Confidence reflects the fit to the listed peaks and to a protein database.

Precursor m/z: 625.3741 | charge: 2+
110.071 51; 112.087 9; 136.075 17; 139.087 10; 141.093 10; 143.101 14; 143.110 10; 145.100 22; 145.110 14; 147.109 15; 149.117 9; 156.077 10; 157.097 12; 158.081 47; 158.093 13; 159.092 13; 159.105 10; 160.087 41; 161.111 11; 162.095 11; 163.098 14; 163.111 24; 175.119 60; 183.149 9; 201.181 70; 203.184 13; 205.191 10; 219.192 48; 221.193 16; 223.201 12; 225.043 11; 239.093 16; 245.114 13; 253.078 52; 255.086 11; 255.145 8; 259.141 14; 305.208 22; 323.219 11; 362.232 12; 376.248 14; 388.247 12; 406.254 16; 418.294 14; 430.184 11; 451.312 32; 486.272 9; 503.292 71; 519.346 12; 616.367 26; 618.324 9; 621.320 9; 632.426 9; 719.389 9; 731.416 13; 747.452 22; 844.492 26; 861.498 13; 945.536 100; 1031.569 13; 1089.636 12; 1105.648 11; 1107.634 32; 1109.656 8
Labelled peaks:
175.119  y1
503.292  y4
618.324  y5
731.416  y6
844.492  y7
406.254  b1
519.346  b2
632.426  b3
747.452  b4
861.498  b5
158.093  y1-NH3
259.141  y2-NH3
486.272  y4-NH3
616.367  prec-H2O++
112.087  imm. R-NH3
Matches:
1) (itraq8)-TLLDNLTR: 0.99
Chemical formula: C47[13C]7H96N15[15N]O17
Calculated monoisotopic mass: 1248.7345 Da
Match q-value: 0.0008
Organism: Penaeus vannamei
Neutral mass: 1248.734 Da

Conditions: Origin (species): Penaeus vannamei. Experimental condition: material: hepatopancreas; treatment: white spot syndrome virus infection; time: 12 h post infection. Proteins were cut into peptides with trypsin. These spectra were measured on Q Exactive HF.